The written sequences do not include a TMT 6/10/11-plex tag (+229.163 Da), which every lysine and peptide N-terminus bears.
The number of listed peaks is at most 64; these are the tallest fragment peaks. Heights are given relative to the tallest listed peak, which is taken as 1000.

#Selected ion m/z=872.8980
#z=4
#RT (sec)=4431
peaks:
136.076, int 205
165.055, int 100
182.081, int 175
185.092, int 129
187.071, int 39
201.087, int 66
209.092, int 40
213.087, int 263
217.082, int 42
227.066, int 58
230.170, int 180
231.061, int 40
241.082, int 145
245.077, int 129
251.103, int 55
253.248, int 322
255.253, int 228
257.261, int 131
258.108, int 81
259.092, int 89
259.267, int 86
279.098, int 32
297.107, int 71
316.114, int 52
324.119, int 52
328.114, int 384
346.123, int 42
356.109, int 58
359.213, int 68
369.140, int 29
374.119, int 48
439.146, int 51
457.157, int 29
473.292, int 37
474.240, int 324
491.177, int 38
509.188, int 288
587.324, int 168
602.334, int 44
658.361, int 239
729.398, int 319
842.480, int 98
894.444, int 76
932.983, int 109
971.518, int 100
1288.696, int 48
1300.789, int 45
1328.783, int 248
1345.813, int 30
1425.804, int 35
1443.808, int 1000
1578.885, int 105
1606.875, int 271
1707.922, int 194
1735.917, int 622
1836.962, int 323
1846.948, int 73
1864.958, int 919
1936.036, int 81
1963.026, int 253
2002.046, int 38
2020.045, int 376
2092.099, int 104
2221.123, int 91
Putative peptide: EDLAALEKDYEEVGAEGAEDEEEPDDY, firm, 99%
Mods: only the fixed ones
Chemical formula: C143[13C]8H224N30[15N]2O62
Monoisotopic mass: 3487.5568 Da
Cleavages seen: 17 of 26
Protein: Tubulin alpha chain (KIW84_071837, A0A9D4VJQ6)
Observed mass: 3487.563 Da
Order taken from the database: V13-A15, G17-E23, P24-D25
Matched peaks: 136.08 imm. Y; 182.08 y1; 185.09 internal-PD-CO; 187.07 internal-EG; 201.09 internal-AE; 213.09 internal-PD; 217.08 internal-ED-CO; 227.07 internal-ED-H2O; 230.17 cleaved tag; 231.06 internal-DD; 241.08 internal-EE-H2O; 245.08 internal-ED; 258.11 internal-GAE; 259.09 internal-EE; 279.10 y2-H2O; 297.11 y2; 316.11 internal-AED; 328.11 internal-PDD; 356.11 internal-EDE-H2O; 359.21 b1; 374.12 internal-EDE; 457.16 internal-EPDD; 473.29 internal-KD; 474.24 b2; 491.18 y4-H2O; 509.19 y4; 587.32 b3; 602.33 internal-EKD; 658.36 b4; 729.40 b5; 842.48 b6; 932.98 b12(2+); 971.52 b7; 1300.79 a8; 1328.78 b8; 1425.80 b9-H2O; 1443.81 b9; 1578.89 a10; 1606.88 b10; 1707.92 a11; 1735.92 b11; 1836.96 a12; 1846.95 b12-H2O; 1864.96 b12; 2092.10 b15; 2221.12 b16

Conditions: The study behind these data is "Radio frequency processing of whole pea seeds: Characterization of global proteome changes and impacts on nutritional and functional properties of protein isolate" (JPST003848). Organism(s): Lathyrus oleraceus subsp. oleraceus. Experimental condition: material: seed protein isolate. The peptides result from digestion with trypsin. Analysis was carried out on Q Exactive.